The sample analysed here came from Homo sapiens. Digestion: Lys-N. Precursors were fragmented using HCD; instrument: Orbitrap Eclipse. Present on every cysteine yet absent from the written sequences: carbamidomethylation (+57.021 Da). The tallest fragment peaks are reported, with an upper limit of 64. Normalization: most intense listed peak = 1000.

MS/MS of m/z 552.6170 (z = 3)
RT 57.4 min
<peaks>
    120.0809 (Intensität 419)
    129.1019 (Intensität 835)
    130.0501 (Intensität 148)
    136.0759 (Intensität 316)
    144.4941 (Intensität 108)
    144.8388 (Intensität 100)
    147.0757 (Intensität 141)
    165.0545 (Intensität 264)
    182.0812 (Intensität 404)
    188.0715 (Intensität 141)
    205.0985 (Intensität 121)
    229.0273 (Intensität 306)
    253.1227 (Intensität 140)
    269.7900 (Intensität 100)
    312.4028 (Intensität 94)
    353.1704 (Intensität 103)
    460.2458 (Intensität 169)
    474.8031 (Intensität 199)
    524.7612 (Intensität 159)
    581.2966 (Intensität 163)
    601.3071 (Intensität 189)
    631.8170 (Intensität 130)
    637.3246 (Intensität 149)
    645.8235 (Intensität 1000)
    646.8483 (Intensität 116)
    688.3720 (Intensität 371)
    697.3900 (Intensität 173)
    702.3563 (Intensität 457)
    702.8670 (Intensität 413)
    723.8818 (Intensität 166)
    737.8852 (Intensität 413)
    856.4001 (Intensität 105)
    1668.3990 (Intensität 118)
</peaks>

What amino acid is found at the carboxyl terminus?
Y, that is, tyrosine.

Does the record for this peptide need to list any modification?
No, there is none to report.

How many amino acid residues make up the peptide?
The peptide has 13 residues.

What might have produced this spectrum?
  KSRREFDEIELAY 0.99

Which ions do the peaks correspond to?
y1 = 182.0812, y2 = 253.1227, b7^2 = 460.2458, b8^2 = 524.7612, b9^2 = 581.2966, b10^2 = 645.8235, b11^2 = 702.3563, b12^2 = 737.8852, b10-17^2 = 637.3246, immonium F = 120.0809, immonium Y = 136.0759

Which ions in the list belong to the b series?
b7, b8, b9, b10, b11 and b12.

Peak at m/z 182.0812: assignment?
The ion y1 accounts for m/z 182.0812: the last residue (Y), charge 1+.

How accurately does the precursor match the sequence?
Theory gives m/z 552.6178; the error is then -1.4 ppm.